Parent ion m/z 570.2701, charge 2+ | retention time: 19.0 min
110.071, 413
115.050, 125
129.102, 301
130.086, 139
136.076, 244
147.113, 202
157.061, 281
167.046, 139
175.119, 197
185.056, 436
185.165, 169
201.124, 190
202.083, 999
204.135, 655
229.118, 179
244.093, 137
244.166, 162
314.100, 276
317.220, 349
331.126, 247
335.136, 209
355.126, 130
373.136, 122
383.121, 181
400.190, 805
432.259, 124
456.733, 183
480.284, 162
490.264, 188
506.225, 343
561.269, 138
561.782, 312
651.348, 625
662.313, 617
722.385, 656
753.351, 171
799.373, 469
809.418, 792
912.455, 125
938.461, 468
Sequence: SNESAGNYIGK
Posterior probability: 99%
Chemical formula: C47H74N14O19; Precursor mass error: +0.2 ppm; Observed mass: 1138.526 Da; Stretches of unproven order: S1-N2, G6-N7
Assignments: b2 = 202.083 | y8 = 809.418 | y7 = 722.385 | y2 = 204.135 | y6 = 651.348 | y9 = 938.461 | b2-17 = 185.056 | y3 = 317.220 | y1-18 = 129.102 | b3-17 = 314.100 | b3 = 331.126 | immonium Y = 136.076 | int(GNY) = 335.136 | y1 = 147.113 | y4 = 480.284 | y1-17 = 130.086 | precursor-18(2+) = 561.269 | int(NE) = 244.093

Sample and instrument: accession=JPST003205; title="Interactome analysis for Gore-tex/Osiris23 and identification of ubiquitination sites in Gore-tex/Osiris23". The sample was obtained from Drosophila melanogaster. Experimental condition: strain: Schneider 2 (S2) cells; material: cultured cells; medium: Sf-900II serum-free medium. Digestion: trypsin.